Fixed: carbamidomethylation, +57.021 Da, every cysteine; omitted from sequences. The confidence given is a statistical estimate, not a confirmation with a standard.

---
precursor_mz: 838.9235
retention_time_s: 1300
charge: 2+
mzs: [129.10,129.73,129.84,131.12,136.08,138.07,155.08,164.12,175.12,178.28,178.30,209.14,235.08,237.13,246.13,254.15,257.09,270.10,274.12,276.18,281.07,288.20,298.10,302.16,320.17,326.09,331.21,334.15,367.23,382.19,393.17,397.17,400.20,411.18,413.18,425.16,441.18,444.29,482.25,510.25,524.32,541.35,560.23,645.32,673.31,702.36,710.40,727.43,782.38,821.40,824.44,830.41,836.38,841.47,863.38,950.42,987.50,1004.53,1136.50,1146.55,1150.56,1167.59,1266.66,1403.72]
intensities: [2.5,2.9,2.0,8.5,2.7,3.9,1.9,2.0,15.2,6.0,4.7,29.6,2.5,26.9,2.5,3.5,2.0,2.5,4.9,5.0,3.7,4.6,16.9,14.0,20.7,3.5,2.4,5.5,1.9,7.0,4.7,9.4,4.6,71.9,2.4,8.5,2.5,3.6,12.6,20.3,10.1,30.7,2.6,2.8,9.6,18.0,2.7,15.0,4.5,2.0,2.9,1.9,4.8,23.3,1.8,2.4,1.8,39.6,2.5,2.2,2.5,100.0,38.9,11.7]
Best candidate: LCHVYYNWPGVIR [0.99]
PTMs: only the fixed ones
Calculated monoisotopic mass: 1675.8293 Da
Mass error: +1.9 ppm
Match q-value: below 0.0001
Order taken from the database: G10-V11
Peak identities:
mz,ion
175.12,y1
288.20,y2
444.29,y4
541.35,y5
727.43,y6
841.47,y7
1004.53,y8
1167.59,y9
1266.66,y10
1403.72,y11
702.36,y11 2+
782.38,y12 2+
274.12,b2
411.18,b3
510.25,b4
673.31,b5
836.38,b6
950.42,b7
1136.50,b8
524.32,y5-NH3
710.40,y6-NH3
824.44,y7-NH3
987.50,y8-NH3
1150.56,y9-NH3
393.17,b3-H2O
246.13,a2
482.25,a4
645.32,a5
830.41,prec-NH3 2+
155.08,internal-PG
209.14,internal-HV-CO
237.13,internal-HV
254.15,internal-PGV
270.10,internal-CH-CO
298.10,internal-CH
367.23,internal-PGVI
397.17,internal-CHV
400.20,internal-HVY
441.18,internal-YYN
560.23,internal-CHVY
136.08,imm. Y

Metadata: Sample origin: Mus musculus. Recorded for this sample: material: chromatoid body from testis; genotype: control (Smg6 floxed, Ngn3-Cre negative); extract: DDX4 immunoprecipitation (chromatoid body isolation). The protease used was trypsin. Setup: LTQ Orbitrap Elite, HCD.